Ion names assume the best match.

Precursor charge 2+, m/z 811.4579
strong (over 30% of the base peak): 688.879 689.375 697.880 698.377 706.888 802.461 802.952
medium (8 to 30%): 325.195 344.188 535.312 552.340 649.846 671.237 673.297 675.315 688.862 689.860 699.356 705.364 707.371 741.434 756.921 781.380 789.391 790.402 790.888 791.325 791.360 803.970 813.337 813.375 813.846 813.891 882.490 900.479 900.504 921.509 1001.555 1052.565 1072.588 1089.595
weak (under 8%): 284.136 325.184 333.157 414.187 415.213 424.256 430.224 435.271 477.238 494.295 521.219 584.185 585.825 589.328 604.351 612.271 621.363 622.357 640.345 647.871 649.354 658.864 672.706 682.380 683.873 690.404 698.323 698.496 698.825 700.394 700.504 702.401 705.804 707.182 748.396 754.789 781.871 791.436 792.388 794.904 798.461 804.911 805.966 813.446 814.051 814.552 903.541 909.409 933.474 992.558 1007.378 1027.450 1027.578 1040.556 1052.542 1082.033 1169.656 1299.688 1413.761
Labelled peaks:
589.33	y5+
702.40	y6+ +L
900.50	y8+ +PT
1001.56	y9+ +T
1169.66	y11+ +VS[Dehydrated]
649.35	y12++ +Q
697.88	y13++ +P
552.34	b5+
621.36	b6+ +S[Dehydrated]
344.19	y3-NH3+
882.49	y8-H2O+
1052.57	y10-H2O+
640.35	y12-H2O++
688.88	y13-H2O++
689.38	y13-NH3++
435.27	b4-H2O+
535.31	b5-NH3+
604.35	b6-NH3+
622.36	b12-H2O++
802.46	parent-H2O++
802.95	parent-NH3++
325.18	int VPQ
415.21	int VEVS
Leading candidate: KVPQVS[Dehydrated]TPTLVEVSR, 0.85
Modified residues: dehydration on S6
Formula: C72H124N20O22
Theoretical neutral mass: 1620.9199 Da
Intensity explained: 33%
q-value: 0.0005
Order not fixed by the main ion series: K1-V2, P8-T9, V11-R15

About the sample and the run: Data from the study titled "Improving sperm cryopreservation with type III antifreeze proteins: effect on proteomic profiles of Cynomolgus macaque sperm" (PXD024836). Sample details: organism: Macaca fascicularis; material: sperm. enzyme=trypsin. Spectrometer: timsTOF Pro.